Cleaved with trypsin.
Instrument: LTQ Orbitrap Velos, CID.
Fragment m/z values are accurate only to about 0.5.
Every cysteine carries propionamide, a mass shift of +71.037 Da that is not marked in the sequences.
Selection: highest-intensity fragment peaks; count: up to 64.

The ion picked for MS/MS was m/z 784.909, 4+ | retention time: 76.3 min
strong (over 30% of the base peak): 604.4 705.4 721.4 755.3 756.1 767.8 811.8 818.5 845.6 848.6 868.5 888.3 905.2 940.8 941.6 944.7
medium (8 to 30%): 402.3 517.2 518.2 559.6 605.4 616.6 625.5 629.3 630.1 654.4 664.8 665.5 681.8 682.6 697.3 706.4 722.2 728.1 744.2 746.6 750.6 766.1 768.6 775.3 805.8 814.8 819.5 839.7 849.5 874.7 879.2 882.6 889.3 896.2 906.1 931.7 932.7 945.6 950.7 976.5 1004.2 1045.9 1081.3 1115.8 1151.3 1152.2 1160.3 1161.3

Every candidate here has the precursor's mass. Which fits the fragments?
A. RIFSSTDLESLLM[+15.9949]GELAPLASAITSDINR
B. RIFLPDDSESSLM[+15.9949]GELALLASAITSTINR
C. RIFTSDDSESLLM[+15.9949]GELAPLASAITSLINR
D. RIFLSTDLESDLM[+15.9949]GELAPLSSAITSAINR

RIFSSTDLESLLM[+15.9949]GELAPLASAITSDINR, listed as A.

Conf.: near certain, 99%
Interpreted peaks:
| m/z | ion |
|---|---|
| 402.3 | y3 |
| 517.2 | y4 |
| 518.2 | y4 isotope |
| 604.4 | y5 |
| 605.4 | y5 isotope |
| 625.5 | b11++ |
| 705.4 | y6 |
| 706.4 | y6 isotope |
| 721.4 | y14++ |
| 755.3 | b13++ |
| 814.8 | y16++ |
| 818.5 | y7 |
| 819.5 | y7 isotope |
| 848.6 | b15++ |
| 888.3 | y17++ |
| 905.2 | b16++ |
| 940.8 | b17++ |
| 944.7 | y18++ |
| 976.5 | y9 |
| 1045.9 | b19++ |
| 1081.3 | b20++ |
| 1160.3 | b22++ |